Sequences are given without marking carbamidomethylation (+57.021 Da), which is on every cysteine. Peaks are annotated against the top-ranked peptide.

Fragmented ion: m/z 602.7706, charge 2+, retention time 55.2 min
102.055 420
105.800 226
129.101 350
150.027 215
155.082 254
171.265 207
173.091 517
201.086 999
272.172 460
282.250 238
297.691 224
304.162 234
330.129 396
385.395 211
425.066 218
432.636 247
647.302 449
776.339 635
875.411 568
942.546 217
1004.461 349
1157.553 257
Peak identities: y2 +ER at 304.162, y5 +VDE at 647.302, y6 +E at 776.339, y7 +V at 875.411, y8 +E at 1004.461, b2 +AE at 201.086, b3 +E at 330.129, a2 at 173.091, imm. E at 102.055
Putative IDs:
1. AEEVEVDEER (prob. 0.99)
Chemical formula: C48H77N13O23 | Calculated monoisotopic mass: 1203.5255 Da | Error: +0.9 ppm | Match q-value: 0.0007

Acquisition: Source species: Physcomitrium patens. The sample: material: protonema; treatment: high light; time: 1 h; mixed genotypes: wild type background (plastid roGFP2 sensor line) and gr1 knockout. Proteolysis: trypsin. Instrument: Q Exactive (fragmentation by HCD).